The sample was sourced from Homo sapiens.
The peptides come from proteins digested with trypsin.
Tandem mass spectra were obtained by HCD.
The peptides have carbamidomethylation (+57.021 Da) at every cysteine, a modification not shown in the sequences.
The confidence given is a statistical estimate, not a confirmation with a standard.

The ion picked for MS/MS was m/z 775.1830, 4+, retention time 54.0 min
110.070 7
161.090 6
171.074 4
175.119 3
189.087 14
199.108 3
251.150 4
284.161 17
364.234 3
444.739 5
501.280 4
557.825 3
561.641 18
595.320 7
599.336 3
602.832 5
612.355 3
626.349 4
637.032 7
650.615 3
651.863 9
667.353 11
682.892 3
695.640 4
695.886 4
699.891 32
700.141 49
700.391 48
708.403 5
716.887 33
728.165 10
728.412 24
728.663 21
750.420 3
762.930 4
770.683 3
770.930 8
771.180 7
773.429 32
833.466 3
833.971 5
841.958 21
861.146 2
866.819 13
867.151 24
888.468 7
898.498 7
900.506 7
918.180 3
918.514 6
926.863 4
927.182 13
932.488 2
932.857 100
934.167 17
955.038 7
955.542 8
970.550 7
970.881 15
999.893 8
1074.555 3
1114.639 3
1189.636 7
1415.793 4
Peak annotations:
m/z 175.12: y1 +R
m/z 602.83: y10++
m/z 667.35: y11++ +E
m/z 716.89: y12++ +V
m/z 773.43: y13++ +L
m/z 841.96: y14++ +H
m/z 561.64: y14+++
m/z 898.50: y15++ +L
m/z 599.34: y15+++
m/z 955.04: y16++ +I
m/z 637.03: y16+++
m/z 866.82: y22+++
m/z 900.51: y23+++ +T
m/z 932.86: y24+++ +P
m/z 970.55: y25+++ +L
m/z 728.17: y25++++
m/z 189.09: b2 +TS
m/z 1189.64: b11
m/z 595.32: b11++
m/z 651.86: b12++ +I
m/z 1415.79: b13 +L
m/z 708.40: b13++
m/z 171.07: b2-H2O
m/z 284.16: b3-H2O
m/z 699.89: b13-NH3++
m/z 161.09: a2
m/z 770.68: parent-H2O++++
m/z 770.93: parent-NH3++++
m/z 199.11: int PT
m/z 251.15: int LH
m/z 364.23: int ILH
m/z 110.07: Imm-H
m/z 700.39: b13-NH3++ M+1
m/z 728.41: y25++++ M+1
m/z 728.66: y25++++ M+2
m/z 771.18: parent-NH3++++ M+1
m/z 867.15: y22+++ M+1
m/z 955.54: y16++ M+1
m/z 970.88: y25+++ M+1
Peptide candidates:
1) TSLPTPLRAHDILHLVELAAQYRQQAR (fairly high, 90%)
Monoisotopic mass: 3096.6945 Da; Protein match: 8-oxo-dGDP phosphatase NUDT18 (NUDT18, Q6ZVK8); Protein's organism: Homo sapiens; Observed mass: 3096.703 Da; Order taken from the database: T1-S2, P6-D11, L18-A26